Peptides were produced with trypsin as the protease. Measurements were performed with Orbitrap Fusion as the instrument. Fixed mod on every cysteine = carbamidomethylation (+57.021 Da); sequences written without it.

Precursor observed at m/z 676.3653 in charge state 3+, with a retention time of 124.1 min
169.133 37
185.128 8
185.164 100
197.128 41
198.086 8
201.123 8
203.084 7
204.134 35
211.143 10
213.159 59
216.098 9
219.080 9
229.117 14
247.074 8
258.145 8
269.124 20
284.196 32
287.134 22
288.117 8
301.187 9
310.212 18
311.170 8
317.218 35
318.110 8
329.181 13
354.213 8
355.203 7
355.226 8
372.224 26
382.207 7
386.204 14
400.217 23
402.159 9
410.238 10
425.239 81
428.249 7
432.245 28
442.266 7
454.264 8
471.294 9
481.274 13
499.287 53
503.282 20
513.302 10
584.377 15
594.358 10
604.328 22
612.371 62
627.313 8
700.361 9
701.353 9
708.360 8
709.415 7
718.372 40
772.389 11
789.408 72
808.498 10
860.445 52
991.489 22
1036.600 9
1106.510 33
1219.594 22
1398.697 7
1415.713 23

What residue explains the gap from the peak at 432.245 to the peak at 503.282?
The interval measures 71.037 and matches alanine (A), residue mass 71.037.

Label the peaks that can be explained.
169.133 is PV-CO internal | 185.128 is IA internal | 185.164 is a_2 | 197.128 is PV internal | 198.086 is NT-H2O internal | 201.123 is LD-CO internal | 203.084 is MA internal | 204.134 is y_2 | 211.143 is IP internal | 213.159 is b_2 | 216.098 is NT internal | 219.080 is DM-CO internal | 229.117 is LD internal | 247.074 is DM internal | 258.145 is SGI internal | 269.124 is ANT-H2O internal | 284.196 is b_3 | 287.134 is ANT internal | 288.117 is TAD internal | 310.212 is IPV internal | 317.218 is y_3 | 318.110 is DMA internal | 329.181 is ASGI internal | 386.204 is y_8-H2O 2+ | 402.159 is NTAD internal | 425.239 is PVLD internal | 432.245 is y_4 | 442.266 is b_5 | 471.294 is a_6 | 481.274 is b_6-H2O | 499.287 is b_6 | 503.282 is y_5 | 584.377 is a_7 | 594.358 is b_7-H2O | 604.328 is y_6 | 612.371 is b_7 | 627.313 is PVLDMA internal | 700.361 is y_7-H2O | 708.360 is y_14 2+ | 718.372 is y_7 | 772.389 is y_8-NH3 | 789.408 is y_8 | 808.498 is b_9 | 860.445 is y_9 | 991.489 is y_10 | 1036.600 is b_11 | 1106.510 is y_11 | 1219.594 is y_12 | 1398.697 is y_14-NH3 | 1415.713 is y_14

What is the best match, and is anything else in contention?
VIAASGIPVLDMAANTADLGK
Probability: 99%

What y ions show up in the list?
y2, y3, y4, y5, y6, y7, y8, y9, y10, y11, y12 and y14.